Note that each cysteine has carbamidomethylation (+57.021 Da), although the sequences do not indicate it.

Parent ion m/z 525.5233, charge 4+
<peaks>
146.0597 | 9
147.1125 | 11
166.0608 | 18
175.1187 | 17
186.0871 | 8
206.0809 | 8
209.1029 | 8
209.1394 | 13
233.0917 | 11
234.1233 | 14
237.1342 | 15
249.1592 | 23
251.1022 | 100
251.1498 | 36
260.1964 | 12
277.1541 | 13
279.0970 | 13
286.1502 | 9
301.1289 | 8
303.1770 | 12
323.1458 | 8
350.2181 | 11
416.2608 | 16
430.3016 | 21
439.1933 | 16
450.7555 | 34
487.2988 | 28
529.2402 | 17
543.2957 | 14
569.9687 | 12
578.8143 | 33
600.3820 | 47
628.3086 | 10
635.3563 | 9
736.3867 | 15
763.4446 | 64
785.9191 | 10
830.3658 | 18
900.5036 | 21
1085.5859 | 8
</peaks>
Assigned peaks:
| m/z | ion |
|---|---|
| 175.12 | y(1) +R |
| 303.18 | y(2) +Q |
| 416.26 | y(3) +L |
| 487.30 | y(4) +A |
| 600.38 | y(5) +L |
| 763.44 | y(6) +Y |
| 900.50 | y(7) +H |
| 450.76 | y(7)++ |
| 1085.59 | y(9) +NA |
| 543.30 | y(9)++ |
| 578.81 | y(10)++ +A |
| 635.36 | y(11)++ +L |
| 736.39 | y(13)++ +SD |
| 785.92 | y(14)++ +V |
| 569.97 | y(15)+++ +H |
| 279.10 | b(2) +DY |
| 529.24 | b(4) +IH |
| 628.31 | b(5) +V |
| 830.37 | b(7) +SD |
| 286.15 | y(2)-NH3 |
| 251.10 | a(2) |
| 186.09 | internal-AN |
| 209.10 | internal-AH |
| 209.14 | internal-HV-CO |
| 237.13 | internal-HV |
| 249.16 | internal-YI-CO |
| 251.15 | internal-IH |
| 277.15 | internal-YI |
| 301.13 | internal-HY |
| 323.15 | internal-NAH |
| 350.22 | internal-IHV |
| 439.19 | internal-HVSD |
Possible sequences:
- DYIHVSDLANAHYLALQR (prob. 0.99)
Modifications: none; Chemical formula: C94H143N27O28; Monoisotopic mass: 2098.0596 Da; Mass error: +2.1 ppm; Intensity explained: 87%; From protein: UDP-glucose 4-epimerase (Cthe_0186, A3DBU8); Residues: 246-263; Organism: Acetivibrio thermocellus; Stretches of unproven order: D1-Y2, S6-D7, N10-A11

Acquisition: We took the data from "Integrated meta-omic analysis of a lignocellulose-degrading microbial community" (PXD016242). Recorded for this sample: organism: SEM1b microbial consortium (Ruminiclostridium thermocellum, Coprothermobacter proteolyticus, Methanothermobacter thermautotrophicus and others); material: cells from culture; medium: spruce cellulose medium; time: 13 h. The sample was digested using trypsin. Spectra from Q Exactive, fragmentation method HCD.